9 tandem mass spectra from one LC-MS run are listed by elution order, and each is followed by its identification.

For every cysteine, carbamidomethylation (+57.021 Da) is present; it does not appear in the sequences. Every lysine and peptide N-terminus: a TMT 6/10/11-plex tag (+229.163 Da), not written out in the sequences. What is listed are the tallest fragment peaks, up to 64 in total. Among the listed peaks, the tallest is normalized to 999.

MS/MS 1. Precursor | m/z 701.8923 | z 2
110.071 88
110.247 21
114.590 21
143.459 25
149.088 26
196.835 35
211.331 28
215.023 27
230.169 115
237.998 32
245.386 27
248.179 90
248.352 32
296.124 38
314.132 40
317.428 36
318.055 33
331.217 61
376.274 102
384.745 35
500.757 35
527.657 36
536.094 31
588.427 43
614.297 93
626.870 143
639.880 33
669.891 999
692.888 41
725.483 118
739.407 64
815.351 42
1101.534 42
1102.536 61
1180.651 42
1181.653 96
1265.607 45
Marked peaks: y1 +K (376.274) | y3 +LV (588.427) | y4 +H (725.483) | b5 (815.351) | b4-CH4SO (614.297) | a1 (331.217) | prec-CH4SO^2 (669.891) | prec-H2O^2 (692.888) | immonium H (110.071) | whole tag (230.169)
Ranked matches:
  EM(ox)GDHLVK, 90%

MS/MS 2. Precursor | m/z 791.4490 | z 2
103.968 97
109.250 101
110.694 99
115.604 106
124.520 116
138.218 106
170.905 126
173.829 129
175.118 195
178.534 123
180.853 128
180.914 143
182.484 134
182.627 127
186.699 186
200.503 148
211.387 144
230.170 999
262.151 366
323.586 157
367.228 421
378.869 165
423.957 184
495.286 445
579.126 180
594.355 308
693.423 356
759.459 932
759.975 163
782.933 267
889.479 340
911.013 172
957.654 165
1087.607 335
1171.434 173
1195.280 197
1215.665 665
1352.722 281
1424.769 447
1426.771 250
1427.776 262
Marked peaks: y1 +R (175.118) | y2 +S (262.151) | y8 (889.479) | y10 +VV (1087.607) | y11 +Q (1215.665) | b1 +H (367.228) | b2 +Q (495.286) | b3 +V (594.355) | b4 +V (693.423) | prec-NH3^2 (782.933) | whole tag (230.170)
Ranked matches:
  HQVVIANSIESR, 99%

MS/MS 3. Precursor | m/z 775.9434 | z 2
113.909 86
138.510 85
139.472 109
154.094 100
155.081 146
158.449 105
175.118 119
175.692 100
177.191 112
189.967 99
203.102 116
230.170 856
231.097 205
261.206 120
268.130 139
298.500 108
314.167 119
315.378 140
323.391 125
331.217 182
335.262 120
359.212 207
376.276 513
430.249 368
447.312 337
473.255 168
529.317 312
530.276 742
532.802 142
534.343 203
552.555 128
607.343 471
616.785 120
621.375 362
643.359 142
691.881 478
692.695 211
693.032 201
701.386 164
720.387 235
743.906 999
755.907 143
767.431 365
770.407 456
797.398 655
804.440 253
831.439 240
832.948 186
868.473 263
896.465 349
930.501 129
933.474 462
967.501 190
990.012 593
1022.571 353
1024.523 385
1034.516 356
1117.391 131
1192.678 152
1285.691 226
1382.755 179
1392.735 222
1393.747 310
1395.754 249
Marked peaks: y1 +K (376.276) | y2 +A (447.312) | y3 +S (534.343) | y4 +S (621.375) | y8 (1022.571) | y10 +AV (1192.678) | b1 +E (359.212) | b2 +A (430.249) | b3 +V (529.317) | b6 +SNT (831.439) | b7 +V (930.501) | a1 (331.217) | prec-NH3^2 (767.431) | whole tag (230.170)
Ranked matches:
  EAVSNTVSSAK, 99%

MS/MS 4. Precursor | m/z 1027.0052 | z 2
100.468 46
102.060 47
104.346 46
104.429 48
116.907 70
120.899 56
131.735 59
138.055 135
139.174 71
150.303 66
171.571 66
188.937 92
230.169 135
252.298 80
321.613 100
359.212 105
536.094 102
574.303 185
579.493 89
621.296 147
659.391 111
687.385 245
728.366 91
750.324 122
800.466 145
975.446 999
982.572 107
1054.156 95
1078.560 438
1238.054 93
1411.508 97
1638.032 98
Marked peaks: y6 (621.296) | y9 +PQE (975.446) | b1 +E (359.212) | b3 +TN (574.303) | b4 +L (687.385) | b5 +L (800.466) | b7 +YD (1078.560) | a4 (659.391) | whole tag (230.169)
Ranked matches:
  ETNLLYDPQESASSNR, 90%

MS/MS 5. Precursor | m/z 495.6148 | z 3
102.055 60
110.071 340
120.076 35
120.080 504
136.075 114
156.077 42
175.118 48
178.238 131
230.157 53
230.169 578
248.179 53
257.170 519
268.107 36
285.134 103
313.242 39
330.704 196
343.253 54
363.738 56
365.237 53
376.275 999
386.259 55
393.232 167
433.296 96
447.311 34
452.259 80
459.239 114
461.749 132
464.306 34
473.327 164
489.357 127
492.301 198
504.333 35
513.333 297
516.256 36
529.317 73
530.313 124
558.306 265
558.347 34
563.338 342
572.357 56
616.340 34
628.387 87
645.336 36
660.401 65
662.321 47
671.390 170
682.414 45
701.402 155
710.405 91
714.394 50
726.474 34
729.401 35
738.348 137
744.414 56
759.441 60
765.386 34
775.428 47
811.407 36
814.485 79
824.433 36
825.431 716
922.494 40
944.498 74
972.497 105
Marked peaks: y1 +K (376.275) | y2 +H (513.333) | y2^2 (257.170) | y3 +F (660.401) | y3^2 (330.704) | y4 +D (775.428) | y5 +F (922.494) | y5^2 (461.749) | b1 +Y (393.232) | b2 +V (492.301) | b3 +A (563.338) | b4 +F (710.405) | b5 +D (825.431) | b6 +F (972.497) | a1 (365.237) | a2 (464.306) | a4 (682.414) | int. FH (285.134) | immonium H (110.071) | immonium F (120.080) | immonium Y (136.075) | whole tag (230.169)
Ranked matches:
  YVAFDFHK, 99%

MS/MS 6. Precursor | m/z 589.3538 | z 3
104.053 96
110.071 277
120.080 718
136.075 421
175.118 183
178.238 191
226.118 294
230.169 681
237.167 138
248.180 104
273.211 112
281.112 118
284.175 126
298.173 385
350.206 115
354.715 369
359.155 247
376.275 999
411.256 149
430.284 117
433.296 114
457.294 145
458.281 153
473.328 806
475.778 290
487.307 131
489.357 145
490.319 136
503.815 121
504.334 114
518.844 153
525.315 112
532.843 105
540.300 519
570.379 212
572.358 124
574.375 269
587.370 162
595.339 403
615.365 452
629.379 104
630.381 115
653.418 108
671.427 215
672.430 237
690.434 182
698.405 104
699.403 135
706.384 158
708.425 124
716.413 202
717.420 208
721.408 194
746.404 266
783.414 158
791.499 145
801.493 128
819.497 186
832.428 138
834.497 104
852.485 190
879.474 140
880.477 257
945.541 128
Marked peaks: y1 +K (376.275) | y2 +P (473.328) | y2^2 (237.167) | y3 +T (574.375) | y6 +EEI (945.541) | b2 +DL (458.281) | b3 +H (595.339) | b3^2 (298.173) | b4 +L (708.425) | b4^2 (354.715) | b5^2 +L (411.256) | b6^2 +E (475.778) | b7^2 +E (540.300) | a2 (430.284) | immonium H (110.071) | whole tag (230.169)
Ranked matches:
  DLHLLEEITPK, 99%

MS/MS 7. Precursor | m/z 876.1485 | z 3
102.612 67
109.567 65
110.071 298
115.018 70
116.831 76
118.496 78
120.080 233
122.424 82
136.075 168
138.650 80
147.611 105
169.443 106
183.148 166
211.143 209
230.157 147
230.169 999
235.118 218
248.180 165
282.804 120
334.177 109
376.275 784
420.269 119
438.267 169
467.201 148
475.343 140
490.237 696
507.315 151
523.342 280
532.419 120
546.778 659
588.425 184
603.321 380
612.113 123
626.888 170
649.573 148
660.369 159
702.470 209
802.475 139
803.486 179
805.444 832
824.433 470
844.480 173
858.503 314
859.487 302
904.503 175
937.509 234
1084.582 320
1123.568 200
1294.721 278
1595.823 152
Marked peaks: y1 +K (376.275) | y5 (805.444) | y6 +V (904.503) | b2 +AH (438.267) | b7^2 (490.237) | b8^2 +I (546.778) | b9^2 +L (603.321) | y14-H2O^2 (937.509) | immonium H (110.071) | immonium Y (136.075) | whole tag (230.169)
Ranked matches:
  AHPAEDEILIQYLVPATCK, 90%

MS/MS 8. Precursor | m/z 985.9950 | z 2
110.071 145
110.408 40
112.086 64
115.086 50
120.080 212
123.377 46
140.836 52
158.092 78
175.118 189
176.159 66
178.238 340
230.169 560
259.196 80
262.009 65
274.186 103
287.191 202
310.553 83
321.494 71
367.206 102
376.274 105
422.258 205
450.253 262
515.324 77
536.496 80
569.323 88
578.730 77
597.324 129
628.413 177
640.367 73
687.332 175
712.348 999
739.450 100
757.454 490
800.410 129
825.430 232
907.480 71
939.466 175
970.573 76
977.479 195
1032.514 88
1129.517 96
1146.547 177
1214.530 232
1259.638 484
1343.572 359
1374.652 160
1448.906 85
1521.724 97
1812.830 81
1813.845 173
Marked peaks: y1 +R (175.118) | y2 +V (274.186) | y4 +LQ (515.324) | y5 +I (628.413) | y6 +E (757.454) | y8 +CD (1032.514) | y9 +N (1146.547) | y10 +I (1259.638) | y11 +D (1374.652) | y12 +F (1521.724) | b1 +G (287.191) | b2 +Y (450.253) | b3 +F (597.324) | b4 +D (712.348) | b5 +I (825.430) | b6 +N (939.466) | b8 +CD (1214.530) | b9 +E (1343.572) | y1-NH3 (158.092) | y6-H2O (739.450) | y9-NH3 (1129.517) | a1 (259.196) | a2 (422.258) | a3 (569.323) | prec-NH3^2 (977.479) | immonium R-NH3 (112.086) | immonium F (120.080) | whole tag (230.169)
Ranked matches:
  GYFDINCDEILQVR, 99%

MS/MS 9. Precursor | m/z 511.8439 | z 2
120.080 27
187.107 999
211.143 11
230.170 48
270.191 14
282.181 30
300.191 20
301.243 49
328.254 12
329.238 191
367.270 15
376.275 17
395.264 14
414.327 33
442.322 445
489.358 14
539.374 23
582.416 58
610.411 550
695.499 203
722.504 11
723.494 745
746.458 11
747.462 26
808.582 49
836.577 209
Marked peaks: y2 +PA (187.107) | y3 +L (300.191) | b1 +V (329.238) | b2 +L (442.322) | b3 +P (539.374) | b4 +A (610.411) | b5 +L (723.494) | b6 +L (836.577) | y3-H2O (282.181) | y4-H2O (395.264) | a1 (301.243) | a2 (414.327) | a4 (582.416) | a5 (695.499) | a6 (808.582) | int. LP (211.143) | whole tag (230.170)
Ranked matches:
  VLPALLPA, 99%

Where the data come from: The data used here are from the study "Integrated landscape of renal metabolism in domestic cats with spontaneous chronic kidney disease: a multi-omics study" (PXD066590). The sample material stems from Felis catus. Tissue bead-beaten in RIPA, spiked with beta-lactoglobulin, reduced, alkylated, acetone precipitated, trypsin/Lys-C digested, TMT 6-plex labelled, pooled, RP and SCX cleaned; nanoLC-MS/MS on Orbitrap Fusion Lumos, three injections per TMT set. Conditions of this sample: material: kidney cortex. The enzyme used for digestion was trypsin. Measurements were performed with Orbitrap Fusion Lumos as the instrument.